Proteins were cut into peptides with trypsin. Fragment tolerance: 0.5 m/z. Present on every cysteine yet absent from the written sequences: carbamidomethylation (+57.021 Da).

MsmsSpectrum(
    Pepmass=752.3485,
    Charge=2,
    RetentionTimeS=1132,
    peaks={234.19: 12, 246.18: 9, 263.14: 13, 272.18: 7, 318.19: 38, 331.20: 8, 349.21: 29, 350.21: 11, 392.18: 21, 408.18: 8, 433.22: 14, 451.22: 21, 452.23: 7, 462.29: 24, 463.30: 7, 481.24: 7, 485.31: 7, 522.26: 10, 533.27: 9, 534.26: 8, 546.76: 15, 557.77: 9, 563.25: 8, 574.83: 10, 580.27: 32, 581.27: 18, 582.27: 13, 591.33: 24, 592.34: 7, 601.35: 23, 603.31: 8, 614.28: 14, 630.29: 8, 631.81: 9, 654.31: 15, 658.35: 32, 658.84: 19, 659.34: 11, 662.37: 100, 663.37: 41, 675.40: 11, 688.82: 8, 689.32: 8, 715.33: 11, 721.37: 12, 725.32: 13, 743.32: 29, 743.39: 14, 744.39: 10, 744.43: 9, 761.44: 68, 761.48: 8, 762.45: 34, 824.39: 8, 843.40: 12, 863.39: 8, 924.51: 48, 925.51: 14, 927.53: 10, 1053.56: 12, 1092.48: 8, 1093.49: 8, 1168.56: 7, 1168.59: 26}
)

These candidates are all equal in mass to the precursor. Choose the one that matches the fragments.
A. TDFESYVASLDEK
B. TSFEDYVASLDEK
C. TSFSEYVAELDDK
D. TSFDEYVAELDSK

Option: D; peptide: TSFDEYVAELDSK. Matched b and y ions stand at 8 for A, 10 for B, 3 for C and 14 for D.

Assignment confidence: 0.99
Assignments: 662.37 y6, 761.44 y7, 924.51 y8, 663.37 y6 isotope, 318.19 b3-H2O, 580.27 b5, 658.35 y11 2+, 349.21 y3, 743.32 b6, 1168.59 y10, 462.29 y4, 591.33 y5, 451.22 b4, 925.51 y8 isotope, 433.22 b4-H2O, 725.32 b6-H2O, 1053.56 y9, 234.19 y2, 715.33 a6, 331.20 y3-H2O, 563.25 b5-NH3, 824.39 b7-H2O, 463.30 y4 isotope, 592.34 y5 isotope, 452.23 b4 isotope